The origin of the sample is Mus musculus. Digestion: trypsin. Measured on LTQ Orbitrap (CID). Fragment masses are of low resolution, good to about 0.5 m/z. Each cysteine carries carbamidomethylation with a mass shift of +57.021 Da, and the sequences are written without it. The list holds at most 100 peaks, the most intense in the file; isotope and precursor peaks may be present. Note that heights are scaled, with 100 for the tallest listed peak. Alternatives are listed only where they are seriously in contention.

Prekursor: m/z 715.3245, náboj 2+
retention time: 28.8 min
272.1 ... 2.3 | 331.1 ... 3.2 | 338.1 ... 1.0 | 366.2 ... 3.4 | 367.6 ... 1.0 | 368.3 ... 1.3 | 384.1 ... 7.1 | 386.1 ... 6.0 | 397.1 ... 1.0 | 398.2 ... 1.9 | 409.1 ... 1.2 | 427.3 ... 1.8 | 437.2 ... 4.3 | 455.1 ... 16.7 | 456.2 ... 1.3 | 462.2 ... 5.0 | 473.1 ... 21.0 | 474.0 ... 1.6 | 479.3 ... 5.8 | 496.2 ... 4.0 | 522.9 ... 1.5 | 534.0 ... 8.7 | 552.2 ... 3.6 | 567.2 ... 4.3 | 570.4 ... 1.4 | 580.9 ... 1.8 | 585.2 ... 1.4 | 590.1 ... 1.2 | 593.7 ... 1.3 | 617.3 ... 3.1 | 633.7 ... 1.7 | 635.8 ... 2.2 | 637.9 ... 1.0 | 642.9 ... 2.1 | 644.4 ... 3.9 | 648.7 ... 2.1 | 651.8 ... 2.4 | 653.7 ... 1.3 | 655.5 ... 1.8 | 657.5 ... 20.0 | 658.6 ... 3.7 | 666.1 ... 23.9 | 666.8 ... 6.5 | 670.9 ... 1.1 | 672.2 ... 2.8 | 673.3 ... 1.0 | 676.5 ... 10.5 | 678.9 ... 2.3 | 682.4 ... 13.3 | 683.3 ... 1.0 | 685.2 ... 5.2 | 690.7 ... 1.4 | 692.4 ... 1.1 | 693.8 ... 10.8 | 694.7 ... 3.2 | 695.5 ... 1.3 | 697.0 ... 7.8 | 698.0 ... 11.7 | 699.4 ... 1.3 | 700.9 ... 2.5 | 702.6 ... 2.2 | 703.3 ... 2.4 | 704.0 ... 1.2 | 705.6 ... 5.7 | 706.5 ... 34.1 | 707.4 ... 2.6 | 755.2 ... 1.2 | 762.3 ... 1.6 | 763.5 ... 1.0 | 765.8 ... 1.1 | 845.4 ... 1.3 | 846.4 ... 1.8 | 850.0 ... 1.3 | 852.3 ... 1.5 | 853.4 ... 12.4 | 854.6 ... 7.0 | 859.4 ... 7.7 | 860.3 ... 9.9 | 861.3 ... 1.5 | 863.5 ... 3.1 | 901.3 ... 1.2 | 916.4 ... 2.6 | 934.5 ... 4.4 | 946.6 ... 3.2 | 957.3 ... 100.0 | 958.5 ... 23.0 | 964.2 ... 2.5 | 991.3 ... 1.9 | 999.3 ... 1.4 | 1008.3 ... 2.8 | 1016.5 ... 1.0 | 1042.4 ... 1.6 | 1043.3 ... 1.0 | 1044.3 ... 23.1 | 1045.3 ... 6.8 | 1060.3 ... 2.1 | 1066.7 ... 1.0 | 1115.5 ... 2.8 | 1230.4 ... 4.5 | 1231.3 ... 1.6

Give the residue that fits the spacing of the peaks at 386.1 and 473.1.
That is a gap of 87.0, so it matches serine (S) (residue mass 87.0).

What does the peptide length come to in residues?
Its length is 15 residues.

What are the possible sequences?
{"GADAASPPPVAGS(ph)PR": "99%"}

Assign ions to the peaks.
y9 at 957.3 | precursor-H2O(2+) at 706.5 | y6 at 666.1 | y10 at 1044.3 | y9+i at 958.5 | b6 at 473.1 | b6-H2O at 455.1 | y8 at 860.3 | y9-H3PO4 at 859.4 | y10+i at 1045.3 | b5 at 386.1 | b11 at 934.5 | y5 at 567.2 | y4 at 496.2 | b7-H2O at 552.2 | y10-H3PO4 at 946.6 | b10 at 863.5 | y11 at 1115.5 | b11-H2O at 916.4 | y2 at 272.1 | b13-H3PO4 at 1060.3 | b6+i at 474.0 | y8+i at 861.3 | b6-H2O+i at 456.2